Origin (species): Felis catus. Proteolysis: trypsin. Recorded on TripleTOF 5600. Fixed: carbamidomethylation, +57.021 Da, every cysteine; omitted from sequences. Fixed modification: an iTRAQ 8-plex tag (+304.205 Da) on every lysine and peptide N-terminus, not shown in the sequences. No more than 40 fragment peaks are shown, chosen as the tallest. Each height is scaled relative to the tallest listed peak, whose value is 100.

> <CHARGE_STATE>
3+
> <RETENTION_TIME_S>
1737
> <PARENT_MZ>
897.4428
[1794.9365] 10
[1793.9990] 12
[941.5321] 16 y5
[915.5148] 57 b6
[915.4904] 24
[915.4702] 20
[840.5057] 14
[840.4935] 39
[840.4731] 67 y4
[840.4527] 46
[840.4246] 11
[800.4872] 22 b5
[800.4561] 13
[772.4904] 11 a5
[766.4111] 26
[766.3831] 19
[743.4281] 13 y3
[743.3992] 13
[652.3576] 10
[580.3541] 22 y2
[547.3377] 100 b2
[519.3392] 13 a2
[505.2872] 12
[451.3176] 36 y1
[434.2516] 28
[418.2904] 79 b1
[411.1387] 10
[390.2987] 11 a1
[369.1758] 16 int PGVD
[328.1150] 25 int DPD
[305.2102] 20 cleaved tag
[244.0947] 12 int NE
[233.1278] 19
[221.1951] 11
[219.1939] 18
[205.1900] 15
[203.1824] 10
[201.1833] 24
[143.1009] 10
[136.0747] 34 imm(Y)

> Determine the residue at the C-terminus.
Lysine [K].

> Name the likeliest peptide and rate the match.
IEPGVDPDDTYNETPYEK (almost certain)

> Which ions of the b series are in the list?
b1, b2, b5 and b6.

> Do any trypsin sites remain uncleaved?
No, none.